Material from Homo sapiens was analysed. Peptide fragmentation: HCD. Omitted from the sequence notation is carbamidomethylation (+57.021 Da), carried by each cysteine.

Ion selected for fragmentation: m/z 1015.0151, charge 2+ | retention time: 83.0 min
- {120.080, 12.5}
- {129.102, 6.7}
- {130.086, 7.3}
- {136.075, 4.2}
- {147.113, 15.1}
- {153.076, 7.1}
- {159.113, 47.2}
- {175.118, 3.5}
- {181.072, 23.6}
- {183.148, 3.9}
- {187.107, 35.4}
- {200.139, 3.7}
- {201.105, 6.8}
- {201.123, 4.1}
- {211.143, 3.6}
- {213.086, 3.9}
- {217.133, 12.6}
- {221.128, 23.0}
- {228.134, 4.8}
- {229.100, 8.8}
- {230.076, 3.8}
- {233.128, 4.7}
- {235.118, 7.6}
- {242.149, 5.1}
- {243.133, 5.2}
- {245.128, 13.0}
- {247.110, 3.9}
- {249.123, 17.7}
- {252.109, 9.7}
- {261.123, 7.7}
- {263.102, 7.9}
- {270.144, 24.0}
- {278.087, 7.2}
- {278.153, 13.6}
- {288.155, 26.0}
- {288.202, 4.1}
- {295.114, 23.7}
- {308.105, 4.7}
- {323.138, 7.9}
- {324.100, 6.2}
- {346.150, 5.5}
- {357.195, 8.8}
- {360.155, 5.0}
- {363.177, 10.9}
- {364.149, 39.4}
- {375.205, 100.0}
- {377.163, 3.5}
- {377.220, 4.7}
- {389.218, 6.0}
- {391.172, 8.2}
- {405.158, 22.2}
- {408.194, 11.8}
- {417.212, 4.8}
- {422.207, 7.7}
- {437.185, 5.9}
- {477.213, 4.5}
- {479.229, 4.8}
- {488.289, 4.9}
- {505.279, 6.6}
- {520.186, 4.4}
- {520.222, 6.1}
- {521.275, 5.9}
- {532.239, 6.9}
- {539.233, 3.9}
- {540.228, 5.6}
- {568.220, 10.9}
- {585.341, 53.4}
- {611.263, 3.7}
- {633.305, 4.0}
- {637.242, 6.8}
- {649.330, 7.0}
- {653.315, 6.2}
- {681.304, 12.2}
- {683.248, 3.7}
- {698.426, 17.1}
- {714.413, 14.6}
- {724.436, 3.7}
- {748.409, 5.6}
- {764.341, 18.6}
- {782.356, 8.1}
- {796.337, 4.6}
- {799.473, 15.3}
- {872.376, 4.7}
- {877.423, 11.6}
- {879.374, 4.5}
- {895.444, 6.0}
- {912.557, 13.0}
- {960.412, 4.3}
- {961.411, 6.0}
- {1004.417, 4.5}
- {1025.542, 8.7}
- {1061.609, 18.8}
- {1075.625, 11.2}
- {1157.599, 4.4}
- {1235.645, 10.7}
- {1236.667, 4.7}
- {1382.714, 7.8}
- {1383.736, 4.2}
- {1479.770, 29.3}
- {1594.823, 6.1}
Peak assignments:
147.11	y1 +K
278.15	y2 +M
375.21	y3 +P
488.29	y4 +L
585.34	y5 +P
698.43	y6 +L
799.47	y7 +T
912.56	y8 +L
1075.63	y9 +Y
1235.65	y10 +C
1382.71	y11 +F
1479.77	y12 +P
187.11	b2 +SV
288.16	b3 +T
129.10	y1-H2O
130.09	y1-NH3
261.12	y2-NH3
357.20	y3-H2O
270.14	b3-H2O
417.21	b4-H2O
532.24	b5-H2O
159.11	a2
183.15	int LP-CO
201.11	int PM-CO
201.12	int VT
211.14	int LP
213.09	int DP
217.13	int PF-CO
221.13	int TF-CO
229.10	int PM
245.13	int PF
249.12	int TF
263.10	int FD
308.11	int FC
324.10	int CY
360.16	int FDP
364.15	int TFD
405.16	int PFC
437.19	int CYL
520.19	int DPFC
568.22	int PFCY
681.30	int PFCYL
782.36	int PFCYLT
120.08	imm. F
136.08	imm. Y
Candidates: {"SVTFDPFCYLTLPLPMK": "almost certain"}
Mods: only the fixed ones | Theoretical neutral mass: 2028.0100 Da | Precursor error: +2.8 ppm | Share of listed intensity explained: 65% | Protein match: Ubiquitin carboxyl-terminal hydrolase 15 (USP15, Q9Y4E8)